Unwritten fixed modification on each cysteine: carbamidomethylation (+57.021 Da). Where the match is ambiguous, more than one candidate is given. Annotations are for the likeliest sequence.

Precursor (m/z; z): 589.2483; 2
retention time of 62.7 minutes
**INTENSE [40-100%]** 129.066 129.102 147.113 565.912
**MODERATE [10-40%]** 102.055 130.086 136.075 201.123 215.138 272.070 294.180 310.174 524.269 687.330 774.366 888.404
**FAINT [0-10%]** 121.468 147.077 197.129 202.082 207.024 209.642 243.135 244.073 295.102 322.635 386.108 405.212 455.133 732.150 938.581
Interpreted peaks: y1 = 147.113 | y2 = 294.180 | y4 = 524.269 | y5 = 687.330 | y6 = 774.366 | y7 = 888.404 | y1-18 = 129.102 | y1-17 = 130.086 | y3-18 = 405.212 | b2-18 = 272.070 | b3-18 = 386.108 | a1 = 102.055 | internal NS = 202.082 | immonium Y = 136.075
ID: ECNSYTEFK
Assignment confidence: almost certain, 99%
Modified residues: only the fixed ones; Bond coverage: 6 of 8; Protein: PR domain zinc finger protein 4 (PRDM4, Q9UKN5); Protein's organism: Homo sapiens; Order taken from the database: E1-C2, T6-E7

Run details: The sample is from Homo sapiens. Sample details: material: colorectal tissue, microdissected cells (FFPE); clinical group: cancer. Protein digestion was performed with trypsin. Fragment ions were generated by HCD.